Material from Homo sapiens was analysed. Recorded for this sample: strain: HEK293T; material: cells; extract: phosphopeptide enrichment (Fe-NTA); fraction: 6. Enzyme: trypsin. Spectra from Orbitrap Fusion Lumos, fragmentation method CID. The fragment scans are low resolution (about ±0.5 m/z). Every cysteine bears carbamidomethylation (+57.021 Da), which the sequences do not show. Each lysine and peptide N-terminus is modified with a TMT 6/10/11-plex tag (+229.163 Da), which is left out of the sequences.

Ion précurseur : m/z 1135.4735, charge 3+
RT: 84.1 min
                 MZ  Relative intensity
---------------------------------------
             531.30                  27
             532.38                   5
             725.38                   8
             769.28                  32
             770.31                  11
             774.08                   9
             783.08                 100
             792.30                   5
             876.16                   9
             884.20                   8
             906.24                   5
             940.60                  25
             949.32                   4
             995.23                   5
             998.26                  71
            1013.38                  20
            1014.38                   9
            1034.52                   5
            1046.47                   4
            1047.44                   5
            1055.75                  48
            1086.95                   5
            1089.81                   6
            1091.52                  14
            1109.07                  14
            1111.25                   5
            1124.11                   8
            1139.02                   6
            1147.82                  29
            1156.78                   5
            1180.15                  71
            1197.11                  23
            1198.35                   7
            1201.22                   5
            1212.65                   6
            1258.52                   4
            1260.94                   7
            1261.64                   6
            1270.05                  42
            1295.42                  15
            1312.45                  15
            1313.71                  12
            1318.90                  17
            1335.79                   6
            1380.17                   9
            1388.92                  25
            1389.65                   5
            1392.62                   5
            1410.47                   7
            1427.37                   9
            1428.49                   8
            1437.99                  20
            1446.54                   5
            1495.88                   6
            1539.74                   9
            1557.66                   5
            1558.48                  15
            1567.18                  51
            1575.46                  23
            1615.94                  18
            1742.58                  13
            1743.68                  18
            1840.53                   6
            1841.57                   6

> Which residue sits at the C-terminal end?
Arginine (R)

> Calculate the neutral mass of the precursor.
Neutral mass = 3 × (m/z − 1.00728) = 3403.399 Da.

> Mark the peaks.
b9^2 = 783.08; b12^2 = 998.26; b13^2 = 1055.75; b17-H3PO4^2 = 1270.05; y6 = 769.28; b15-H3PO4^2 or y16-H2O^2 = 1147.82; b3 = 531.30; y20-H3PO4^2 = 1388.92; b11^2 = 940.60; y20^2 = 1437.99; y8 = 1013.38; b22^2 = 1615.94; b17^2 = 1318.90; b21^2 = 1558.48; y10 = 1295.42; y11-H3PO4 = 1312.45; y14-H3PO4 = 1742.58; y6+i = 770.31; y12-H3PO4 or b19^2 = 1427.37; b10^2 = 876.16; y8+i = 1014.38; b8^2 = 725.38; y7 = 884.20; y11 = 1410.47; b16^2 = 1260.94; y14 = 1840.53; y14+i = 1841.57; b14^2 = 1139.02; b14-H3PO4^2 = 1089.81; y22-H3PO4^2 = 1495.88; b3+i = 532.38; b5 = 792.30; y17-H3PO4^2 = 1201.22; b13-H2O^2 = 1046.47

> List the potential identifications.
SVDFNNWKDWEDDS[Phospho]DEDMSNFDR, probability 0.99

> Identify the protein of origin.
Prostaglandin E synthase 3 (PTGES3, Q15185), residues 100 to 122.

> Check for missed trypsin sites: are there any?
Yes: after K8 (1 in all).